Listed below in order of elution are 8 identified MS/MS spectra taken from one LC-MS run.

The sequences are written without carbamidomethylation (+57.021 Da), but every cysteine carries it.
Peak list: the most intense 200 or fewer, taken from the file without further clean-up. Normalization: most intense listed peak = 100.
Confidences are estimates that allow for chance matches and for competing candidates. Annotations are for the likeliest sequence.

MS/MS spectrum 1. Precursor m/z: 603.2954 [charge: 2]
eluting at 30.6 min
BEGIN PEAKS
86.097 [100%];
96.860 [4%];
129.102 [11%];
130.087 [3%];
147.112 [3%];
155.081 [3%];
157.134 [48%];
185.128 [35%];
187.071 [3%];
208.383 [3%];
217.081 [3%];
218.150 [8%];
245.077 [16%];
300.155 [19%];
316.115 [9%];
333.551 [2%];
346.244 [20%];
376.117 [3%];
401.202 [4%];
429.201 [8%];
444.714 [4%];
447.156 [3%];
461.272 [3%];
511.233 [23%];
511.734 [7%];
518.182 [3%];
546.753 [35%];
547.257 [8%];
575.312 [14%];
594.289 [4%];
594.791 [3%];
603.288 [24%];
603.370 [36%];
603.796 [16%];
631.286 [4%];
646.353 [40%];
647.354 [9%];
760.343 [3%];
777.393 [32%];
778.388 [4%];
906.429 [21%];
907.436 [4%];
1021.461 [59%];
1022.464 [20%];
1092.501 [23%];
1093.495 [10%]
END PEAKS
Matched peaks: 147.11 (y1 +K), 218.15 (y2 +A), 346.24 (y3 +K), 461.27 (y4 +D), 575.31 (y5 +N), 646.35 (y6 +A), 777.39 (y7 +M), 906.43 (y8 +E), 1021.46 (y9 +D), 511.23 (y9^2), 1092.50 (y10 +A), 546.75 (y10^2), 185.13 (b2 +IA), 300.16 (b3 +D), 429.20 (b4 +E), 129.10 (y1-H2O), 130.09 (y1-NH3), 444.71 (y8-H2O^2), 157.13 (a2), 401.20 (a4), 594.29 (p-H2O^2), 187.07 (int. AD), 217.08 (int. DE-CO), 245.08 (int. DE), 316.12 (int. ADE), 376.12 (int. DEM), 447.16 (int. ADEM), 86.10 (imm. L/I), 511.73 (y9^2 isotope), 547.26 (y10^2 isotope), 594.79 (p-H2O^2 isotope), 647.35 (y6 isotope), 907.44 (y8 isotope), 1022.46 (y9 isotope), 1093.50 (y10 isotope)
Shortlist: {"IADEMANDKAK": "99%"}
Chemical formula: C49H84N14O19S
Monoisotopic mass: 1204.5758 Da
Backbone bonds with an ion: 10 of 10
Residues the ladder does not order: none

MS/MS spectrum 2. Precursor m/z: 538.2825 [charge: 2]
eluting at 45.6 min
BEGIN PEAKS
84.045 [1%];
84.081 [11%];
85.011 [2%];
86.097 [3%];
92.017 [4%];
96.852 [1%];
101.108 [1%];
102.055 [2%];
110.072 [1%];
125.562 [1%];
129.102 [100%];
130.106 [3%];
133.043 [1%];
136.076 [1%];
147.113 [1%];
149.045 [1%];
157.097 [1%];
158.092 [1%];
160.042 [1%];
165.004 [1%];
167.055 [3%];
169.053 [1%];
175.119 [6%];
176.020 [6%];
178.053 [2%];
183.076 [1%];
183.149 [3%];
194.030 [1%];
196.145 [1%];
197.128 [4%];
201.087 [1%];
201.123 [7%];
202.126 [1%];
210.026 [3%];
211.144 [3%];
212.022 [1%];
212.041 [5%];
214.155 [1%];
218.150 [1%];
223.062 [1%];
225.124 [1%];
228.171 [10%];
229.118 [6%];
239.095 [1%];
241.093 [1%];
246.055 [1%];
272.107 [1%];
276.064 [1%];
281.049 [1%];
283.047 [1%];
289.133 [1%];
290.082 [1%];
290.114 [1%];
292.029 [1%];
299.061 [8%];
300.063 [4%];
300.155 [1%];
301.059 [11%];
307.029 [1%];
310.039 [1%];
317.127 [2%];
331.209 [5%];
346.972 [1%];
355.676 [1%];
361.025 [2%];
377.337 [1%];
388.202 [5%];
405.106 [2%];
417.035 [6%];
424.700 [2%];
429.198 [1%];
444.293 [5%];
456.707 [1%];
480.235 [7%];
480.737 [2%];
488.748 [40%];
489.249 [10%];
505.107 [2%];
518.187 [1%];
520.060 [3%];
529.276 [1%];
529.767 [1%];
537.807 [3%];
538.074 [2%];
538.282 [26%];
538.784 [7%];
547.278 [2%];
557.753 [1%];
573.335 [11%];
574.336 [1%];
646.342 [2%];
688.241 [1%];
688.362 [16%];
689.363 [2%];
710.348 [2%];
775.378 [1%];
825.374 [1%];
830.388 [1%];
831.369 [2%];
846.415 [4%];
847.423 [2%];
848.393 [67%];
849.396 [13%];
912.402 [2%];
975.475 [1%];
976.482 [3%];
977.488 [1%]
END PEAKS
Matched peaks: 175.12 (y1 +R), 331.21 (y3 +GV), 444.29 (y4 +L), 573.34 (y5 +E), 688.36 (y6 +D), 848.39 (y7 +C), 424.70 (y7^2), 976.48 (y8 +K), 488.75 (y8^2), 228.17 (b2 +VK), 388.20 (b3 +C), 158.09 (y1-NH3), 830.39 (y7-H2O), 831.37 (y7-NH3), 480.24 (y8-NH3^2), 211.14 (b2-NH3), 529.28 (p-H2O^2), 529.77 (p-NH3^2), 538.28 (p^2), 129.10 (int. GV-CO), 157.10 (int. GV), 276.06 (int. CD), 289.13 (int. KC), 300.16 (int. ELG), 405.11 (int. CDE), 84.05 (imm. E-H2O), 84.08 (imm. K-NH3), 86.10 (imm. L/I), 101.11 (imm. K), 102.06 (imm. E), 133.04 (imm. C(cam)), 130.11 (int. GV-CO isotope), 480.74 (y8-NH3^2 isotope), 489.25 (y8^2 isotope), 538.78 (p^2 isotope), 574.34 (y5 isotope), 689.36 (y6 isotope), 849.40 (y7 isotope), 977.49 (y8 isotope)
Shortlist: {"VKCDELGVR": "99%"}
Chemical formula: C44H78N14O15S
Monoisotopic mass: 1074.5492 Da
Backbone bonds with an ion: 7 of 8
Residues the ladder does not order: G7-V8

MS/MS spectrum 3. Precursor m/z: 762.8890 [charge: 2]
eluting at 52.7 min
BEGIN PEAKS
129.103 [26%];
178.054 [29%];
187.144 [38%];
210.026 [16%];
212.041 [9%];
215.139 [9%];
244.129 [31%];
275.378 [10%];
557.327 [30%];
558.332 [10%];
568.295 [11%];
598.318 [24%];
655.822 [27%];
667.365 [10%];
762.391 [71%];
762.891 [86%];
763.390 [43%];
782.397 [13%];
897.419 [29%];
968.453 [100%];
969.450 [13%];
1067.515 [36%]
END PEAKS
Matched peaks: 568.30 (y4), 667.37 (y5 +V), 782.40 (y6 +D), 897.42 (y7 +D), 968.45 (y8 +A), 1067.52 (y9 +V), 598.32 (y10^2 +K), 655.82 (y11^2 +D), 215.14 (b2 +TI), 557.33 (b5 +DKV), 187.14 (a2), 762.89 (p^2), 244.13 (int. DK), 558.33 (b5 isotope), 763.39 (p^2 isotope), 969.45 (y8 isotope)
Shortlist: {"TIDKVADDVHQQR": "99%"}
Chemical formula: C63H105N21O23
Monoisotopic mass: 1523.7692 Da
Backbone bonds with an ion: 8 of 12
Residues the ladder does not order: T1-I2, H10-R13

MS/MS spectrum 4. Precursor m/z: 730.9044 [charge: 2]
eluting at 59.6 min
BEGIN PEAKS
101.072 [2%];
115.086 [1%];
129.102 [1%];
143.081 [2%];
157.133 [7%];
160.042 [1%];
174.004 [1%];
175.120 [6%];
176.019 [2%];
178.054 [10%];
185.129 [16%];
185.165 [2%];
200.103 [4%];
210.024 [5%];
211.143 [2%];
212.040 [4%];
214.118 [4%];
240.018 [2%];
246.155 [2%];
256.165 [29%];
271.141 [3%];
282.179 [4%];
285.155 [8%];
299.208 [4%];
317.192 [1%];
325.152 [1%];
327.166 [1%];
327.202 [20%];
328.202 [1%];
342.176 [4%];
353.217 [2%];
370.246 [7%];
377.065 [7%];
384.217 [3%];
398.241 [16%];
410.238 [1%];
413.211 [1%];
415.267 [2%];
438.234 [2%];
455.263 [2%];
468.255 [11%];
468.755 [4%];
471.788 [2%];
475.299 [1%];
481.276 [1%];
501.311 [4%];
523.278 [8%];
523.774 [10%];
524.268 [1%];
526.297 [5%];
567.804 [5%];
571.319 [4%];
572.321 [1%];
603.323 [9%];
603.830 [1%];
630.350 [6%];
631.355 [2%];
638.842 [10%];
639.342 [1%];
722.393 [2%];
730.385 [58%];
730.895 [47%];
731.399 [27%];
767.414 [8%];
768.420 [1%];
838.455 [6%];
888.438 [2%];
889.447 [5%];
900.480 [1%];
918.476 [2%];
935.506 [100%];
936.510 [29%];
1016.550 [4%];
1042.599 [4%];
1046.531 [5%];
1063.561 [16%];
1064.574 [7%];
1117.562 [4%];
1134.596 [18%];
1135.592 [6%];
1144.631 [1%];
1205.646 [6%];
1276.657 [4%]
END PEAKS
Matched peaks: 175.12 (y1 +R), 246.16 (y2 +A), 317.19 (y3 +A), 501.31 (y5 +AL), 630.35 (y6 +E), 767.41 (y7 +H), 384.22 (y7^2), 838.46 (y8 +A), 935.51 (y9 +P), 468.26 (y9^2), 1063.56 (y10 +Q), 1134.60 (y11 +A), 567.80 (y11^2), 1205.65 (y12 +A), 603.32 (y12^2), 1276.66 (y13 +A), 638.84 (y13^2), 185.13 (b2 +AL), 256.17 (b3 +A), 327.20 (b4 +A), 398.24 (b5 +A), 526.30 (b6 +Q), 918.48 (y9-NH3), 1046.53 (y10-NH3), 523.28 (y10-H2O^2), 523.77 (y10-NH3^2), 1117.56 (y11-NH3), 157.13 (a2), 299.21 (a4), 370.25 (a5), 722.39 (p-NH3^2), 115.09 (int. AA-CO), 143.08 (int. AA), 200.10 (int. AQ), 214.12 (int. AAA), 271.14 (int. AAQ), 342.18 (int. AAAQ), 101.07 (imm. Q), 328.20 (b4 isotope), 468.76 (y9^2 isotope), 603.83 (y12^2 isotope), 631.36 (y6 isotope), 639.34 (y13^2 isotope), 768.42 (y7 isotope), 936.51 (y9 isotope), 1135.59 (y11 isotope)
Shortlist: {"ALAAAQPAHEALAAR": "99%"}
Chemical formula: C63H105N21O19
Monoisotopic mass: 1459.7896 Da
Backbone bonds with an ion: 12 of 14
Residues the ladder does not order: A1-L2, A11-L12

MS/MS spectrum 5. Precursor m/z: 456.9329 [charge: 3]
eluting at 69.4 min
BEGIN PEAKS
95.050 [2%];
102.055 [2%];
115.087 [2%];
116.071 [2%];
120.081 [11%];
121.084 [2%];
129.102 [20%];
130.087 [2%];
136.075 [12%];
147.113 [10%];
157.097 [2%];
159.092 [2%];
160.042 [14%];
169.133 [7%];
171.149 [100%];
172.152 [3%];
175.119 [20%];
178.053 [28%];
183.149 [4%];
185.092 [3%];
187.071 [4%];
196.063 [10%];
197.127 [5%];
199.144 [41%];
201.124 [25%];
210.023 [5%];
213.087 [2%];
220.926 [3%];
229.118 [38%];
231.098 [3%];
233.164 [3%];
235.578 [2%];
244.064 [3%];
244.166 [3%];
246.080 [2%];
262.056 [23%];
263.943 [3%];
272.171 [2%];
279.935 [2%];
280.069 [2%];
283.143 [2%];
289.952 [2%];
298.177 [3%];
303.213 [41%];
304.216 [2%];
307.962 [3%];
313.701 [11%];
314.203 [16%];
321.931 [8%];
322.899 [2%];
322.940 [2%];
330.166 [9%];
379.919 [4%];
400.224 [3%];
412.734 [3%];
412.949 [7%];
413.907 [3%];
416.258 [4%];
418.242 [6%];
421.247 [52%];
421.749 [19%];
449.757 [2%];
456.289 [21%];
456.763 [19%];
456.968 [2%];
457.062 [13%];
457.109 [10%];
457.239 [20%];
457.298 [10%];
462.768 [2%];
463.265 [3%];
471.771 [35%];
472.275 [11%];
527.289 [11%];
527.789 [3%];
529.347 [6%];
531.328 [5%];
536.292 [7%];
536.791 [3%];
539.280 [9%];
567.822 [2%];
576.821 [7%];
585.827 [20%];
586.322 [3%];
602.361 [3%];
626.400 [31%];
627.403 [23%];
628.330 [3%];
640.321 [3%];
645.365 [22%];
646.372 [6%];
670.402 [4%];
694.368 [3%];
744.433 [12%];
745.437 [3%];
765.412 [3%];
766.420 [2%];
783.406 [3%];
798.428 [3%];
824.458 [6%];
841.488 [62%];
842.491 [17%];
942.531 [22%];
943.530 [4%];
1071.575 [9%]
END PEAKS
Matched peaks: 175.12 (y1 +R), 303.21 (y2 +K), 418.24 (y3 +D), 531.33 (y4 +L), 645.37 (y5 +N), 744.43 (y6 +V), 841.49 (y7 +P), 421.25 (y7^2), 942.53 (y8 +T), 471.77 (y8^2), 1071.58 (y9 +E), 536.29 (y9^2), 585.83 (y10^2 +V), 199.14 (b2 +VV), 824.46 (y7-NH3), 412.73 (y7-NH3^2), 462.77 (y8-H2O^2), 527.29 (y9-H2O^2), 576.82 (y10-H2O^2), 171.15 (a2), 169.13 (int. PV-CO), 197.13 (int. PV), 201.12 (int. VE-CO), 213.09 (int. ET-H2O), 229.12 (int. VE), 231.10 (int. ET), 298.18 (int. TPV), 330.17 (int. VET), 539.28 (int. PVNLD), 102.06 (imm. E), 172.15 (a2 isotope), 304.22 (y2 isotope), 421.75 (y7^2 isotope), 472.28 (y8^2 isotope), 527.79 (y9-H2O^2 isotope), 536.79 (y9^2 isotope), 646.37 (y5 isotope), 745.44 (y6 isotope), 842.49 (y7 isotope), 943.53 (y8 isotope)
Shortlist: {"VVVETPVNLDKR": "99%"}
Chemical formula: C60H105N17O19
Monoisotopic mass: 1367.7773 Da
Backbone bonds with an ion: 10 of 11
Residues the ladder does not order: none

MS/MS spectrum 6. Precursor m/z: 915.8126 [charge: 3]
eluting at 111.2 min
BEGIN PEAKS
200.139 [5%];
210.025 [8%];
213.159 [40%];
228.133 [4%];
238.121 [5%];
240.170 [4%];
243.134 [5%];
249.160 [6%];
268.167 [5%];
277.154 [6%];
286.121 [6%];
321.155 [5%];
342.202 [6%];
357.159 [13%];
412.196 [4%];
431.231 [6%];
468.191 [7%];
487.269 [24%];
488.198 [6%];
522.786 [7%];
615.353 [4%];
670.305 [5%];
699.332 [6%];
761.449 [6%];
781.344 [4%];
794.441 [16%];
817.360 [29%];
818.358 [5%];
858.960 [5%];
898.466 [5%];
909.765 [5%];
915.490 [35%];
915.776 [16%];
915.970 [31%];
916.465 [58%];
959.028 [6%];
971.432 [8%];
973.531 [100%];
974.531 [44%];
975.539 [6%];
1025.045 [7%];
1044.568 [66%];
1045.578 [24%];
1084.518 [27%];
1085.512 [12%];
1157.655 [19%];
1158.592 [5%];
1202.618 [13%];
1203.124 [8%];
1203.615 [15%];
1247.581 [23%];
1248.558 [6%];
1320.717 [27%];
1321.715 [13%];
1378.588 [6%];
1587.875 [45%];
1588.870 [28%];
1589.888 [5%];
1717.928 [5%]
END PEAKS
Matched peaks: 761.45 (y7), 973.53 (y9 +PD), 487.27 (y9^2), 1044.57 (y10 +A), 522.79 (y10^2), 1157.66 (y11 +I), 1320.72 (y12 +Y), 1587.88 (y15 +PGI), 794.44 (y15^2), 858.96 (y16^2 +E), 959.03 (y18^2 +TV), 1202.62 (y23^2), 213.16 (b2 +VL), 342.20 (b3 +E), 200.14 (int. AK), 243.13 (int. LE), 249.16 (int. IY-CO), 268.17 (int. PGI), 277.15 (int. IY), 286.12 (int. PGM), 357.16 (int. PGMA), 431.23 (int. PGIY), 488.20 (int. PGMAM), 615.35 (int. PGIYIA), 974.53 (y9 isotope), 975.54 (y9 2nd isotope), 1045.58 (y10 isotope), 1203.12 (y23^2 isotope), 1321.72 (y12 isotope), 1588.87 (y15 isotope)
Shortlist: {"VLEPGMAMTVEPGIYIAPDNTTVAKK": "90%"}
Chemical formula: C122H201N29O38S2
Monoisotopic mass: 2744.4129 Da
Backbone bonds with an ion: 10 of 25
Residues the ladder does not order: V1-L2, P4-M8, T9-V10, P12-I14, P18-D19, N20-K26

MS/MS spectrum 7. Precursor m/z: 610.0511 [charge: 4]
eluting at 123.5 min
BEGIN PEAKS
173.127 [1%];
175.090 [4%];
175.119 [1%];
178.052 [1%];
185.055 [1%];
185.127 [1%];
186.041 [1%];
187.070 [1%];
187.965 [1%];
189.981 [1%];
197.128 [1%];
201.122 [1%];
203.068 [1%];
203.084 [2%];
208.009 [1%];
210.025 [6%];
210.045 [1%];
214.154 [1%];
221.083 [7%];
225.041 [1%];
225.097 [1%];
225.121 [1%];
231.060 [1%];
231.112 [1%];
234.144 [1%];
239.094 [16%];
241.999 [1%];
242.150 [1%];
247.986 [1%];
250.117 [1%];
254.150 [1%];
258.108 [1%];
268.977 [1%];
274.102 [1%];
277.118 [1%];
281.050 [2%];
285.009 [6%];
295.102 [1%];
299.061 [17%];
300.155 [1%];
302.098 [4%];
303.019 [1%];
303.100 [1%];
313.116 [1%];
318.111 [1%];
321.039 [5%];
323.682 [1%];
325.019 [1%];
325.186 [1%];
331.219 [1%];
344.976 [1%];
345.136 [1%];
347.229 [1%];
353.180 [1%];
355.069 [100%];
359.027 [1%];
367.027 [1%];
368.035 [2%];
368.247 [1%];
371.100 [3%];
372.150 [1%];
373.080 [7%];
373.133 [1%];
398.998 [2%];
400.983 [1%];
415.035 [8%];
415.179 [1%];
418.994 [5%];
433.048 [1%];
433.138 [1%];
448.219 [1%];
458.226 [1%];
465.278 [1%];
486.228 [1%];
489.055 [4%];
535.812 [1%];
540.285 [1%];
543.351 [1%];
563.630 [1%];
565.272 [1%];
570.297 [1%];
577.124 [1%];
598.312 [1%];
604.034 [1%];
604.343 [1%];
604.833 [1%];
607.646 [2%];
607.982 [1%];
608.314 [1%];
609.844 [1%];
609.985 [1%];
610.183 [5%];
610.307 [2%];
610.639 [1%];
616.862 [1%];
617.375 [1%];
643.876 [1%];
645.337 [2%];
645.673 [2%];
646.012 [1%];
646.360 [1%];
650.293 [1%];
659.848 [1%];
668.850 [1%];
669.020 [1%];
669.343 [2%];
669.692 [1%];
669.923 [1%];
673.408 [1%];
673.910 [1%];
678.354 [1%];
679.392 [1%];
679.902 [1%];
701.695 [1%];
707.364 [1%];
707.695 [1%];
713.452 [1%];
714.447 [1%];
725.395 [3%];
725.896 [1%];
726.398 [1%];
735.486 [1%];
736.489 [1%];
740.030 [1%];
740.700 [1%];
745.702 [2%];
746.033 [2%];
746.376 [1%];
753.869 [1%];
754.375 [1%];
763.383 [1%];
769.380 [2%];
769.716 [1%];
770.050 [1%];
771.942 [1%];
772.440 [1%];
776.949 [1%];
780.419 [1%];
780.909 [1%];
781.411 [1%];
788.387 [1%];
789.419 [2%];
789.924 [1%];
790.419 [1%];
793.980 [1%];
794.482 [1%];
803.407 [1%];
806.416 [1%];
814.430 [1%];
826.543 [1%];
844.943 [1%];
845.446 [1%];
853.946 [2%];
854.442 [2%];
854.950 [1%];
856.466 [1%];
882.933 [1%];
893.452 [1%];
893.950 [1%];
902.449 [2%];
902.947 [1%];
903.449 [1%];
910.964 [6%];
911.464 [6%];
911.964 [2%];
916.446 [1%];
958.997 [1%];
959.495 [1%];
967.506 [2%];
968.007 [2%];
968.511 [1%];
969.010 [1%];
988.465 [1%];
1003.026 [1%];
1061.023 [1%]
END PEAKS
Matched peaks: 175.12 (y1 +R), 331.22 (y2 +R), 646.36 (y5 +ISD), 323.68 (y5^2), 540.29 (y9^2), 668.85 (y11^2 +EK), 725.40 (y12^2 +L), 789.42 (y13^2 +Q), 853.95 (y14^2 +E), 910.96 (y15^2 +N), 607.65 (y15^3), 967.51 (y16^2 +L), 645.34 (y16^3), 1003.03 (y17^2 +A), 669.02 (y17^3), 707.36 (y18^3 +D), 745.70 (y19^3 +D), 769.38 (y20^3 +A), 203.08 (b2 +MA), 318.11 (b3 +D), 433.14 (b4 +D), 659.85 (y11-H2O^2), 780.42 (y13-H2O^2), 780.91 (y13-NH3^2), 844.94 (y14-H2O^2), 902.45 (y15-NH3^2), 959.00 (y16-NH3^2), 175.09 (a2), 607.98 (y15^3 isotope), 608.31 (y15^3 2nd isotope), 645.67 (y16^3 isotope), 646.01 (y16^3 2nd isotope), 707.70 (y18^3 isotope), 725.90 (y12^2 isotope), 726.40 (y12^2 2nd isotope), 746.03 (y19^3 isotope), 769.72 (y20^3 isotope), 770.05 (y20^3 2nd isotope), 781.41 (y13-NH3^2 isotope), 789.92 (y13^2 isotope), 790.42 (y13^2 2nd isotope), 845.45 (y14-H2O^2 isotope), 854.44 (y14^2 isotope), 854.95 (y14^2 2nd isotope), 902.95 (y15-NH3^2 isotope), 903.45 (y15-NH3^2 2nd isotope), 911.46 (y15^2 isotope), 911.96 (y15^2 2nd isotope), 959.50 (y16-NH3^2 isotope), 968.01 (y16^2 isotope), 968.51 (y16^2 2nd isotope), 969.01 (y16^2 3rd isotope)
Shortlist: {"MADDALNEQLEKAQAYISDRR": "90%"}
Chemical formula: C101H165N31O37S
Monoisotopic mass: 2436.1703 Da
Backbone bonds with an ion: 14 of 20
Residues the ladder does not order: E11-K12, A13-Y16, I17-D19

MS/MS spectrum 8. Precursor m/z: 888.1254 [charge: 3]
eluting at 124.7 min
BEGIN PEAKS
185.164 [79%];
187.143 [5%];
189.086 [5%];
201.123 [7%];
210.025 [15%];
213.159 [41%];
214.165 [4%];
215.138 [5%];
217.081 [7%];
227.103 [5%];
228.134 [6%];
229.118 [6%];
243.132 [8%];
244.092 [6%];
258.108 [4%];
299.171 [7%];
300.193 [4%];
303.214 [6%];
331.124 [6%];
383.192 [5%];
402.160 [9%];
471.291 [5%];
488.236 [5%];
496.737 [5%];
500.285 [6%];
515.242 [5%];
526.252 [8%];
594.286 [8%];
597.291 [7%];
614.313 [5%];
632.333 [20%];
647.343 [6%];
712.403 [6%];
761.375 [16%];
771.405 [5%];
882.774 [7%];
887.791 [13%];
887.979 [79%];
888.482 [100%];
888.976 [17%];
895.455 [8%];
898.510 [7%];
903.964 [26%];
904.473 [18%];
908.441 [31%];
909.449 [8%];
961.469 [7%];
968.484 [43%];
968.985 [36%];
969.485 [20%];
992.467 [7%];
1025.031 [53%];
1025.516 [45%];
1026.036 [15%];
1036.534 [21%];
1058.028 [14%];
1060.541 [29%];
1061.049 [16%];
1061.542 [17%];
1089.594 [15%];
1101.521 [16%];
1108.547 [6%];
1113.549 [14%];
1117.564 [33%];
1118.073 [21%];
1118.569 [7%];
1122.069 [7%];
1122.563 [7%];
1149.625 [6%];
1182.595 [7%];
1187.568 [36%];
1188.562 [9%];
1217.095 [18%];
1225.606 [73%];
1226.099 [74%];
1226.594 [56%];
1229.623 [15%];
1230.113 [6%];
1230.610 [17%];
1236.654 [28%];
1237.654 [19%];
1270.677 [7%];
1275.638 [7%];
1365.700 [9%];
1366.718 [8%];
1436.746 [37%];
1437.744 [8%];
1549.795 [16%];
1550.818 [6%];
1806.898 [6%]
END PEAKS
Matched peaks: 632.33 (y6), 761.38 (y7 +E), 908.44 (y8 +F), 1036.53 (y9 +K), 1149.63 (y10 +L), 1236.65 (y11 +S), 1365.70 (y12 +E), 1436.75 (y13 +A), 1549.80 (y14 +L), 1806.90 (y16 +EQ), 903.96 (y16^2), 968.48 (y17^2 +E), 1025.03 (y18^2 +L), 1060.54 (y19^2 +A), 1117.56 (y20^2 +N), 1225.61 (y22^2 +SE), 213.16 (b2 +LV), 300.19 (b3 +S), 614.31 (b6 +ENA), 1113.55 (b10), 895.46 (y16-NH3^2), 1108.55 (y20-H2O^2), 1217.10 (y22-NH3^2), 526.25 (b5-NH3), 597.29 (b6-NH3), 185.16 (a2), 189.09 (int. SE-CO), 201.12 (int. SL), 215.14 (int. LE-CO), 217.08 (int. SE), 243.13 (int. LE), 244.09 (int. EN), 258.11 (int. EQ), 299.17 (int. NAL), 331.12 (int. SEN), 402.16 (int. SENA), 214.17 (b2 isotope), 904.47 (y16^2 isotope), 909.45 (y8 isotope), 968.99 (y17^2 isotope), 969.49 (y17^2 2nd isotope), 1061.05 (y19^2 isotope), 1061.54 (y19^2 2nd isotope), 1118.07 (y20^2 isotope), 1118.57 (y20^2 2nd isotope), 1226.10 (y22^2 isotope), 1226.59 (y22^2 2nd isotope), 1237.65 (y11 isotope), 1437.74 (y13 isotope)
Shortlist: {"LVSENALEEQLAESLKFEGEAVTR": "99%"}
Chemical formula: C115H188N30O42
Monoisotopic mass: 2661.3497 Da
Backbone bonds with an ion: 16 of 23
Residues the ladder does not order: L1-V2, E9-Q10, G19-R24

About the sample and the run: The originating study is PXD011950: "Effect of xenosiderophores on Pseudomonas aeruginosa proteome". The specimen is from Pseudomonas aeruginosa PAO1. The study asks how Pseudomonas aeruginosa changes its proteome when it senses siderophores made by other microbes (xenosiderophores). PAO1 was grown under iron starvation with or without different xenosiderophores, and cell lysates were analysed by shotgun proteomics in biological triplicates. Sample conditions: strain: PAO1; material: cell lysate; medium: iron-starvation medium. The protease here was trypsin. Measured on Q Exactive.